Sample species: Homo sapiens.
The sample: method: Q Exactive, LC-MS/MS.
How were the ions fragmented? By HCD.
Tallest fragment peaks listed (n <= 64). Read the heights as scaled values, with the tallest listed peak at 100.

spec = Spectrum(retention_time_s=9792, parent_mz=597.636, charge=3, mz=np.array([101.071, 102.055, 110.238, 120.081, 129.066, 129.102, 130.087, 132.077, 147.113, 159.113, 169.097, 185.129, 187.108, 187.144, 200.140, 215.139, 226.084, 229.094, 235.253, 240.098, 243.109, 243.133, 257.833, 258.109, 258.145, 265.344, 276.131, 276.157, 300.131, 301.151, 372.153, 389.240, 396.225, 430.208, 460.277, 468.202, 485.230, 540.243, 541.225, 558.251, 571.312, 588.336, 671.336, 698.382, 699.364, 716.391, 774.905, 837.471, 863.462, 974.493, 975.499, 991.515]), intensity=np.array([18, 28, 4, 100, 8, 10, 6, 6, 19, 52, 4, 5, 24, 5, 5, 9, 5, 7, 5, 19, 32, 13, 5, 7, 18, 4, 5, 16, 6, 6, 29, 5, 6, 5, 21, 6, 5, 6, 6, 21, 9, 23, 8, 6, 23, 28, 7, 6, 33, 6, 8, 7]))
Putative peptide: SVNQEIEQFQQAIEK - secure
Modifications: none
Chemical formula: C77H123N21O28
Theoretical neutral mass: 1789.8846 Da
Matched intensity: 85%
Cleavages seen: 12 of 14
From protein: Structural maintenance of chromosomes protein 6 (SMC6, Q96SB8)
Residues: 426-440
Ions assigned: 101.071 is Q immonium | 102.055 is E immonium | 120.081 is F immonium | 129.102 is y1-H2O | 130.087 is y1-NH3 | 147.113 is y1 | 159.113 is a2 | 169.097 is b2-H2O | 185.129 is int. AI | 187.108 is b2 | 215.139 is int. EI-CO | 240.098 is int. QE-H2O | 243.109 is int. NQ | 243.133 is int. EI | 258.109 is int. QE | 258.145 is y2-H2O | 276.157 is y2 | 301.151 is b3 | 372.153 is int. NQE | 389.240 is y3 | 460.277 is y4 | 540.243 is b5-H2O | 541.225 is b5-NH3 | 558.251 is b5 | 571.312 is y5-NH3 | 588.336 is y5 | 671.336 is b6 | 698.382 is y6-H2O | 699.364 is y6-NH3 | 716.391 is y6 | 863.462 is y7 | 974.493 is y8-NH3 | 991.515 is y8